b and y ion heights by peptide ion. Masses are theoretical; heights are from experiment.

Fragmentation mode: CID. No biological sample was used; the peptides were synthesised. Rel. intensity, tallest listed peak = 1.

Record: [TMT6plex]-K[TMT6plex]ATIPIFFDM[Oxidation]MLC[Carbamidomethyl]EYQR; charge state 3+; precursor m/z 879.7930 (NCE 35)
329.7362; I=0.04 b2^2
380.2601; I=0.31 b3^2
436.8021; I=0.46 b4^2
466.2408; I=0.12 y3
485.3285; I=0.12 b5^2
541.8705; I=0.42 b6^2
587.4281; I=0.08 b1
595.2834; I=0.19 y4
615.4047; I=0.50 b7^2
658.4652; I=0.08 b2
688.9390; I=0.31 b8^2
704.7883; I=0.08 y10^2
746.4524; I=1.00 b9^2
755.3141; I=0.62 y5
759.5129; I=0.27 b3
778.3226; I=0.08 y11^2
819.9701; I=0.35 b10^2
834.8646; I=0.08 y12^2
868.3982; I=0.27 y6
872.5970; I=0.08 b4
885.4904; I=0.19 b11^2
942.0324; I=0.35 b12^2
969.6497; I=0.04 b5
999.4387; I=0.27 y7
1022.0477; I=0.15 b13^2
1082.7338; I=0.38 b6
1086.5690; I=0.23 b14^2
1146.4740; I=0.19 y8
1168.1007; I=0.12 b15^2
1229.8022; I=0.15 b7
1232.1300; I=0.12 b16^2
1261.5010; I=0.19 y9
1408.5695; I=0.15 y10
1491.8976; I=0.08 b9
1555.6378; I=0.12 y11
1765.7747; I=0.12 y13

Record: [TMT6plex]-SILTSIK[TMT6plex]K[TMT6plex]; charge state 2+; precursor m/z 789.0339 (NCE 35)
317.2022; I=0.37 b1
376.2757; I=0.64 y1
430.2863; I=0.61 b2
467.3285; I=0.11 y4^2
517.8524; I=0.16 y5^2
543.3704; I=0.64 b3
574.3943; I=0.14 y6^2
601.3997; I=0.29 b7^2
630.9364; I=0.25 y7^2
644.4180; I=0.47 b4
731.4501; I=0.30 b5
733.5336; I=0.82 y2
844.5341; I=0.18 b6
846.6177; I=0.33 y3
933.6497; I=0.72 y4
1034.6974; I=1.00 y5
1147.7815; I=0.76 y6
1201.7920; I=0.40 b7
1260.8655; I=0.28 y7

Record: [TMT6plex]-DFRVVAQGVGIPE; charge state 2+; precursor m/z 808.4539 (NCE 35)
245.1132; I=0.06 y2
345.1971; I=0.05 b1
523.3032; I=0.02 b7^2
551.8140; I=0.04 b8^2
601.3481; I=0.10 b9^2
629.8589; I=0.78 b10^2
686.4009; I=1.00 b11^2
734.9273; I=0.04 b12^2
846.5035; I=0.02 b5
917.5406; I=0.02 b6
1045.5992; I=0.03 b7
1102.6206; I=0.01 b8
1201.6891; I=0.03 b9
1258.7106; I=0.06 b10
1271.7107; I=0.05 y12
1371.7946; I=0.21 b11

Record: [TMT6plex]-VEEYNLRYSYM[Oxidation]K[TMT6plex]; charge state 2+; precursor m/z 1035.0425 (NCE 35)
329.2386; I=0.20 b1
376.2757; I=0.40 y1
458.2812; I=0.54 b2
523.3112; I=0.10 y2
567.3113; I=0.04 b7^2
587.3238; I=0.66 b3
603.3311; I=0.04 y7^2
648.8429; I=0.06 b8^2
660.3526; I=0.06 y8^2
686.3745; I=0.14 y3
692.3589; I=0.04 b9^2
741.8843; I=0.60 y9^2
750.3871; I=0.26 b4
773.4065; I=0.24 y4
806.4056; I=1.00 y10^2
847.4083; I=0.34 b11^2
864.4301; I=0.32 b5
870.9269; I=0.10 y11^2
936.4698; I=0.36 y5
977.5141; I=0.44 b6
1092.5709; I=0.20 y6
1133.6152; I=0.62 b7
1205.6550; I=0.10 y7
1296.6786; I=0.24 b8
1319.6979; I=0.20 y8
1383.7106; I=0.22 b9
1482.7612; I=0.40 y9
1546.7739; I=0.42 b10
1611.8038; I=0.26 y10
1693.8093; I=0.20 b11
1740.8464; I=0.16 y11

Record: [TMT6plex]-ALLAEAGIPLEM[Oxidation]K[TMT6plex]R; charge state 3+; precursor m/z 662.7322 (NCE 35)
509.7995; I=0.67 y6^2
598.4125; I=0.67 b4
630.3708; I=1.00 y9^2
727.4551; I=0.67 b5
855.5137; I=0.67 b7
968.5978; I=0.67 b8
1018.5917; I=0.33 y6

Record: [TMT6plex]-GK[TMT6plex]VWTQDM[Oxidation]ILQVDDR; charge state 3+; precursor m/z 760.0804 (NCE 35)
290.1459; I=0.24 y2
465.3023; I=0.12 b4^2
515.8261; I=0.12 b5^2
560.7688; I=0.29 y9^2
579.8554; I=0.06 b6^2
624.7981; I=0.06 y10^2
637.3689; I=0.76 b7^2
710.8866; I=0.24 b8^2
743.5180; I=0.06 b3
745.3839; I=1.00 y6
767.4286; I=0.06 b9^2
823.9706; I=0.12 b10^2
858.4680; I=0.18 y7
887.9999; I=0.12 b11^2
937.5341; I=0.12 b12^2
995.0476; I=0.59 b13^2
1005.5034; I=0.12 y8
1030.6450; I=0.18 b5
1052.5610; I=0.24 b14^2
1158.7035; I=0.12 b6

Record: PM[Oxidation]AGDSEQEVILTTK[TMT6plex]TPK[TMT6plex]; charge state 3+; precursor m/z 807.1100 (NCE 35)
245.0954; I=0.04 b2
316.1326; I=0.04 b3
373.1540; I=0.03 b4
376.2757; I=0.15 y1
466.3207; I=0.07 y4^2
473.3285; I=0.25 y2
488.1810; I=0.21 b5
516.8445; I=0.13 y5^2
567.3683; I=0.28 y6^2
574.3762; I=0.15 y3
575.2130; I=0.08 b6
623.9104; I=0.23 y7^2
680.4524; I=0.22 y8^2
704.2556; I=0.06 b7
729.9866; I=0.19 y9^2
794.5079; I=0.34 y10^2
832.3141; I=0.04 b8
858.5372; I=0.30 y11^2
923.0585; I=0.12 y12^2
923.4769; I=0.23 b15^2
931.6341; I=0.05 y4
961.3568; I=0.03 b9
966.5745; I=0.93 y13^2
974.0007; I=0.07 b16^2
1022.5272; I=0.03 b17^2
1024.0880; I=0.12 y14^2
1032.6818; I=0.05 y5
1052.5988; I=0.32 y15^2
1060.4252; I=0.05 b10
1088.1173; I=1.00 y16^2
1133.7294; I=0.18 y6
1161.6350; I=0.03 y17^2
1173.5093; I=0.05 b11
1246.8135; I=0.03 y7
1286.5933; I=0.05 b12
1359.8976; I=0.02 y8
1458.9659; I=0.08 y9

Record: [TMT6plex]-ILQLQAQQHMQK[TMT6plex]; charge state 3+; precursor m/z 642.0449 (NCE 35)
318.1910; I=0.02 y3^2
343.2543; I=0.15 b1
376.2757; I=0.55 y1
386.7205; I=0.34 y4^2
450.7498; I=0.04 y5^2
456.3383; I=0.20 b2
504.3343; I=1.00 y2
514.7791; I=0.07 y6^2
550.2976; I=0.25 y7^2
584.3969; I=0.62 b3
614.3269; I=0.33 y8^2
635.3748; I=0.72 y3
645.3800; I=0.26 b9^2
670.8690; I=0.08 y9^2
697.4810; I=0.41 b4
710.9003; I=0.52 b10^2
734.8983; I=0.05 y10^2
772.4337; I=0.73 y4
774.9296; I=0.25 b11^2
791.4402; I=0.40 y11^2
825.5396; I=0.52 b5
896.5767; I=0.37 b6
900.4923; I=0.17 y5
1024.6353; I=0.33 b7
1028.5509; I=0.07 y6
1099.5880; I=0.05 y7
1152.6938; I=0.39 b8
1227.6466; I=0.02 y8

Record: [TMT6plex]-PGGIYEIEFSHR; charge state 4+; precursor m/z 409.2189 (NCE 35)
156.5926; I=0.04 y2^2
175.1190; I=0.10 y1
182.7643; I=0.02 y4^3
200.1086; I=0.04 y3^2
273.6428; I=0.40 y4^2
306.4874; I=0.01 y7^3
312.1779; I=0.21 y2
327.2230; I=0.01 b1
338.1641; I=0.08 y5^2
360.8418; I=0.03 y8^3
394.7061; I=0.21 y6^2
398.5365; I=0.11 y9^3
399.2099; I=0.54 y3
417.5436; I=0.06 y10^3
436.5508; I=0.06 y11^3
441.2659; I=0.06 b3
459.2274; I=0.05 y7^2
546.2783; I=1.00 y4
675.3209; I=0.27 y5
788.4050; I=0.03 y6
846.4559; I=0.01 b6

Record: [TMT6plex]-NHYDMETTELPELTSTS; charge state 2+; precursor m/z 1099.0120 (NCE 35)
344.2131; I=0.02 b1
481.2720; I=0.05 b2
508.2613; I=0.04 y5
611.2740; I=0.12 b8^2
637.3039; I=0.02 y6
644.3354; I=0.07 b3
675.7953; I=0.36 b9^2
732.3373; I=0.46 b10^2
734.3567; I=1.00 y7
759.3623; I=0.19 b4
847.4407; I=0.34 y8
890.4028; I=0.13 b5
927.4091; I=0.01 y16^2
952.4509; I=0.46 b14^2
976.4833; I=0.06 y9
1019.4454; I=0.22 b6
1077.5310; I=0.05 y10
1120.4930; I=0.10 b7
1178.5787; I=0.04 y11
1221.5408; I=0.07 b8
1307.6213; I=0.01 y12
1350.5834; I=0.33 b9
1438.6617; I=0.01 y13
1463.6674; I=0.92 b10
1689.7628; I=0.05 b12